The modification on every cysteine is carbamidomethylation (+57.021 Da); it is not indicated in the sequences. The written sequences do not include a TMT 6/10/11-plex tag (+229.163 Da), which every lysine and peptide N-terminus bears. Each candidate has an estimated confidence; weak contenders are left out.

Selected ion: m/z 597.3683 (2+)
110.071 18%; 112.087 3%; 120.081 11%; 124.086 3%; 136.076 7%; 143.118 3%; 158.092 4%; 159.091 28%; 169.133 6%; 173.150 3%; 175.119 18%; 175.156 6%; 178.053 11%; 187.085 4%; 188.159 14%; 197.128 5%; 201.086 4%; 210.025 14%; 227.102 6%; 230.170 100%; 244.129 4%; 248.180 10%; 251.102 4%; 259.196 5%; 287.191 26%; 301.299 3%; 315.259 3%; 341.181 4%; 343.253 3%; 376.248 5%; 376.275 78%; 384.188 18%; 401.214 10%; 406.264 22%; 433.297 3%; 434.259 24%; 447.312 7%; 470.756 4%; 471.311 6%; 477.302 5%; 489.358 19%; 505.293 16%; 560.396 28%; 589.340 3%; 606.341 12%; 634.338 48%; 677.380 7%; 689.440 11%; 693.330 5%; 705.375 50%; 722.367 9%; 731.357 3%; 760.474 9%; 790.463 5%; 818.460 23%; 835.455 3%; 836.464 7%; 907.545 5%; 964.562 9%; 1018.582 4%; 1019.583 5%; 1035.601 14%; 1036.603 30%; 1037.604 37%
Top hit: GFAEAIK (prob. 99%)
Modifications: only the fixed ones
Elemental formula: C50[13C]8H94N10[15N]2O14
Calculated mass: 1192.7222 Da
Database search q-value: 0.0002
Residues whose order the peaks leave open: none
Assignments: 230.170 (tag ion) | 376.275 (y1) | 705.375 (b5) | 634.338 (b4) | 560.396 (y3) | 287.191 (b1) | 434.259 (b2) | 818.460 (b6) | 406.264 (a2) | 489.358 (y2) | 505.293 (b3) | 606.341 (a4) | 120.081 (immonium F) | 689.440 (y4) | 760.474 (y5) | 677.380 (a5) | 259.196 (a1) | 907.545 (y6) | 477.302 (a3) | 790.463 (a6) | 201.086 (int AE)

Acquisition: The protein sample was treated with trypsin for digestion.